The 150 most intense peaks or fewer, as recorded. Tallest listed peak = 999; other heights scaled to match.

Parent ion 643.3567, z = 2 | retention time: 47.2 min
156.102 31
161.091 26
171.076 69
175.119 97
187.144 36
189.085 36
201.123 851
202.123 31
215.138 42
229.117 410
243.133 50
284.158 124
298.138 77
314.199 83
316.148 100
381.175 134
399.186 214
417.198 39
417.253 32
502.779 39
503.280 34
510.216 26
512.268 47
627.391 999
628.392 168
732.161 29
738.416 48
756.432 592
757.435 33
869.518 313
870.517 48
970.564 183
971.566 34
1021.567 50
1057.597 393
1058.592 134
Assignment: DISTLEPLK[+114.0429]R
How sure: secure, 99%
Close rivals: nothing close
Explained intensity: 90%
Protein's organism: Mus musculus
Order taken from the database: D1-I2, P7-L8
Labelled peaks: 627.391 y4; 201.123 a2; 756.432 y5; 229.117 b2; 1057.597 y8; 869.518 y6; 399.186 b4-H2O; 970.564 y7; 628.392 y4 isotope; 1058.592 y8 isotope; 316.148 b3; 175.119 y1; 298.138 b3-H2O; 171.076 int. ST-H2O; 243.133 int. LE; 738.416 y5-H2O; 870.517 y6 isotope; 512.268 b5-H2O; 215.138 int. TL; 417.198 b4; 189.085 int. ST; 187.144 int. TL-CO; 971.566 y7 isotope; 757.435 y5 isotope; 417.253 y2; 161.091 int. ST-CO

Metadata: This one is from Mus musculus. Sample details: material: macrophages; treatment: vehicle (PBS); extract: K-ε-GG ubiquitin remnant peptide enrichment. Protease: trypsin. Instrument: Q Exactive, HCD.